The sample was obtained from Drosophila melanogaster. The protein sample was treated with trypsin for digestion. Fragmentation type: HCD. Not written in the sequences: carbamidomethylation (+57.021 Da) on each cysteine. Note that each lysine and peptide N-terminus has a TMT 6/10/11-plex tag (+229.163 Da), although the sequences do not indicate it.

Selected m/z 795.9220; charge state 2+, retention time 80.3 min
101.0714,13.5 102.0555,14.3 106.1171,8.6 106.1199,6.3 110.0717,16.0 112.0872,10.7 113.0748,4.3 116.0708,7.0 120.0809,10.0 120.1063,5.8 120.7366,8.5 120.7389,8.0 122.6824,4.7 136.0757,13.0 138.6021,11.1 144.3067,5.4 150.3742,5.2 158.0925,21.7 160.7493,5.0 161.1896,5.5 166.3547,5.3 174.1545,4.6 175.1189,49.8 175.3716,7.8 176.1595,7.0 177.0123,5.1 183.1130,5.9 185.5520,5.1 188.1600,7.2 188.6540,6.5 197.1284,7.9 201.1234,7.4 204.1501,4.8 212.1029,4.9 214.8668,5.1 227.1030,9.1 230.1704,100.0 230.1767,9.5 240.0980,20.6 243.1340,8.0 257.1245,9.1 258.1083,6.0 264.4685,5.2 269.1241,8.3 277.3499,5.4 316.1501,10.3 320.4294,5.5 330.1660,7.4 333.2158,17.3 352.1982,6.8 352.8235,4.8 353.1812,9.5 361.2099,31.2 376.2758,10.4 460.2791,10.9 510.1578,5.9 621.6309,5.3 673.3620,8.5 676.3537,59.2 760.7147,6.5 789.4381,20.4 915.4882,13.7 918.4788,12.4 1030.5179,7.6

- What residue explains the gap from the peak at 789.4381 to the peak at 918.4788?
  The gap is 129.0407, which matches glutamate (E), residue mass 129.0426.

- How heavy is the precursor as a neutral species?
  1589.829 Da, from (m/z − 1.00728) × 2.

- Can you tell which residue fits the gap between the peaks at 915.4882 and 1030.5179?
  Gap: 115.0297 | Match: aspartate (D) | Residue mass: 115.0269

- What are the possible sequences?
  {"MVTDLEQQIER": "very strong"}

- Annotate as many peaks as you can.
  immonium Q = 101.0714; immonium E = 102.0555; immonium R-NH3 = 112.0872; y1-NH3 = 158.0925; y1 = 175.1189; tag ion = 230.1704; internal VTD = 316.1501; internal TDL = 330.1660; a1 = 333.2158; b1 = 361.2099; b2 = 460.2791; y5 = 673.3620; b4 = 676.3537; b5 = 789.4381; y7 = 915.4882; b6 = 918.4788; y8 = 1030.5179

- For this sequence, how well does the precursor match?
  The theoretical value, m/z 795.9216, yields a relative error of +0.5 ppm.

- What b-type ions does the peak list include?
  b1, b2, b4, b5 and b6.